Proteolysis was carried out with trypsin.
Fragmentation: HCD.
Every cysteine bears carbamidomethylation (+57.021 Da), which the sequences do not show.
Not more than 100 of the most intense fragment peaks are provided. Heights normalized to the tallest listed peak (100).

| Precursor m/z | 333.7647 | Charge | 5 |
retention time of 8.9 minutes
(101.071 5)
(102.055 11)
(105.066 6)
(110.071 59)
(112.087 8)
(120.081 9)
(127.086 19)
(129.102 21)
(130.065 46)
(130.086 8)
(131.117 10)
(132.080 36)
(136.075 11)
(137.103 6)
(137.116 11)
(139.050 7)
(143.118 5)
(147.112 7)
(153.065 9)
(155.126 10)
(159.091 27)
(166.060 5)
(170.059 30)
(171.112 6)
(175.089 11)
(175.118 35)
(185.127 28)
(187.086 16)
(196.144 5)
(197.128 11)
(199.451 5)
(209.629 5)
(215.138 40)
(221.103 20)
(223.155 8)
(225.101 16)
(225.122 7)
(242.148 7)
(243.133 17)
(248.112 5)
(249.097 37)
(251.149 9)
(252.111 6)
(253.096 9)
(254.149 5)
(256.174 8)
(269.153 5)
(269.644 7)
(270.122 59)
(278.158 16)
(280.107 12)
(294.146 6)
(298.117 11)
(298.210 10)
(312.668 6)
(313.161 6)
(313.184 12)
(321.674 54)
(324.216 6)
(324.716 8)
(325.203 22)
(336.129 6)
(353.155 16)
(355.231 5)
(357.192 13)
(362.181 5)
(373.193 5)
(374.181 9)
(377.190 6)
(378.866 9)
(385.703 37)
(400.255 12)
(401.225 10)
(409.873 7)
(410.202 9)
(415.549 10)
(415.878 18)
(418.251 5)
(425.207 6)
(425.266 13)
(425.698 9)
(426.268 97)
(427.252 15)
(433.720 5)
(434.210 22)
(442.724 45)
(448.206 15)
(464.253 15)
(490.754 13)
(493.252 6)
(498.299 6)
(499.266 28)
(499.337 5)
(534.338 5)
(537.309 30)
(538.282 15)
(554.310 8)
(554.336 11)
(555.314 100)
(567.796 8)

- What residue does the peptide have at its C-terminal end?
  Arginine (R).

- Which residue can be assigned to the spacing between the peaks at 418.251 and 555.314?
  The gap amounts to 137.063; the matching residue is histidine (H) at residue mass 137.059.

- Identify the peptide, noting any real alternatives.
  EWSQHINGASHSRR (99%)

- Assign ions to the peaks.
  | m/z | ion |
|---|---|
| 101.071 | Q immonium |
| 102.055 | a1 |
| 110.071 | H immonium |
| 112.087 | R-NH3 immonium |
| 159.091 | W immonium |
| 175.118 | y1 |
| 209.629 | y3++ |
| 269.153 | y4-H2O++ |
| 269.644 | y4-NH3++ |
| 278.158 | y4++ |
| 298.117 | b2-H2O |
| 312.668 | y5-H2O++ |
| 313.161 | y5-NH3++ |
| 321.674 | y5++ |
| 353.155 | SQH internal |
| 357.192 | y6++ |
| 377.190 | y7-NH3++ |
| 378.866 | y10+++ |
| 385.703 | y7++ |
| 401.225 | y3-NH3 |
| 418.251 | y3 |
| 433.720 | y8-H2O++ |
| 434.210 | y8-NH3++ |
| 442.724 | y8++ |
| 448.206 | b7++ |
| 490.754 | y9-NH3++ |
| 493.252 | QHIN internal |
| 499.266 | y9++ |
| 538.282 | y4-NH3 |
| 555.314 | y4 |
| 567.796 | y10++ |

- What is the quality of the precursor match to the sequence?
  We calculate m/z 333.7658, so the error is -3.4 ppm.

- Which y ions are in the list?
  y1, y3, y4, y5, y6, y7, y8, y9 and y10.